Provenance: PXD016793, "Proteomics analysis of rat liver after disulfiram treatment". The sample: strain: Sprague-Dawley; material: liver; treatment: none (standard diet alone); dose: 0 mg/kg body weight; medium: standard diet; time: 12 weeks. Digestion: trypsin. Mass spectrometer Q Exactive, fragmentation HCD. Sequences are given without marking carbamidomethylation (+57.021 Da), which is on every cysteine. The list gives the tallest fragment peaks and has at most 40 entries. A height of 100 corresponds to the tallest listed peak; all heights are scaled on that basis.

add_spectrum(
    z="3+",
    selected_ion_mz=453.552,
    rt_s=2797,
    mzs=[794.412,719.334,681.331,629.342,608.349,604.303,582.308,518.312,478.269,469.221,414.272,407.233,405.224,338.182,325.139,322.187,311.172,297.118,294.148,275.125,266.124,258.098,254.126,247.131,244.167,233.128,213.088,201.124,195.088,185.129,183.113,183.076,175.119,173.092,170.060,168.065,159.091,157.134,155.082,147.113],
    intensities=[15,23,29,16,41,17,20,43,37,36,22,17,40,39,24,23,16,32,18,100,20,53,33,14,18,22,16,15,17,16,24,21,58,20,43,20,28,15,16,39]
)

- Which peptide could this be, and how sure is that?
  * HHPYNQIM[+15.9949]FR (confidence 99%)

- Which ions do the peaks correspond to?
  175.119 y1+, 247.131 a2+, 275.125 b2+, 322.187 y2+, 405.224 y3-CH4SO+, 469.221 y3+, 518.312 y4-CH4SO+, 582.308 y4+

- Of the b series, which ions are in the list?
  b2.

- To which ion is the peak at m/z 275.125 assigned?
  The peak at m/z 275.125 is assigned to b2+, which represents the first 2 residues (HH), charge 1+.

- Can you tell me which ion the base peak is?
  m/z 275.125 is identified as b2+, representing the first 2 residues (HH), charge 1+.

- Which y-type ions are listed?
  y1, y2, y3 and y4.